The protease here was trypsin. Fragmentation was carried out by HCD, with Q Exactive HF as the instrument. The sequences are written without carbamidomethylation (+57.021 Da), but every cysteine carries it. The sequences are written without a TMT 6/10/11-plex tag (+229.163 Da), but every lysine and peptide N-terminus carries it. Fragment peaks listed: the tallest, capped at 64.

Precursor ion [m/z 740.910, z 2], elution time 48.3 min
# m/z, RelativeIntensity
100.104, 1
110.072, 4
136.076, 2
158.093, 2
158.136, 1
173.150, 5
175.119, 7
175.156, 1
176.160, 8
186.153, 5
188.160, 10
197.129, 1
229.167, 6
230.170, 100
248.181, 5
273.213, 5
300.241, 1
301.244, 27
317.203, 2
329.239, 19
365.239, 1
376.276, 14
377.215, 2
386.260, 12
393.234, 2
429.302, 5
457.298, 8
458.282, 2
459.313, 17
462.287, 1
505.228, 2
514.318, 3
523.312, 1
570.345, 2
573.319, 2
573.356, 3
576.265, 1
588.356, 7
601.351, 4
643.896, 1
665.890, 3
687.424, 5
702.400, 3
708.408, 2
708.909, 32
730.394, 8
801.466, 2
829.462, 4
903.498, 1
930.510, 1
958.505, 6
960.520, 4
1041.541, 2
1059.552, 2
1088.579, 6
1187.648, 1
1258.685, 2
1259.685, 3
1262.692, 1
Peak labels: 376.28 is y1+ +K, 523.31 is y2+ +M(+15.99), 329.24 is b1+ +V, 386.26 is b2+ +G, 457.30 is b3+ +A, 514.32 is b4+ +G, 601.35 is b5+ +S, 730.39 is b6+ +E, 829.46 is b7+ +V, 958.51 is b8+ +E, 459.31 is y2-CH4SO+, 588.36 is y3-CH4SO+, 687.42 is y4-CH4SO+, 903.50 is y6-CH4SO+, 960.52 is y7-CH4SO+, 1088.58 is y9-CH4SO+, 1041.54 is b9-CH4SO+, 301.24 is a1+, 429.30 is a3+, 573.36 is a5+, 702.40 is a6+, 801.47 is a7+, 930.51 is a8+, 708.91 is parent-CH4SO++, 230.17 is whole tag
Assignment: VGAGSEVEM(+15.99)K
Conf.: very strong
Chemical formula: C57[13C]8H111N13[15N]2O21S | Intensity explained: 75% | Bonds covered: 9 of 9 | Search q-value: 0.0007 | Residues the ladder does not order: none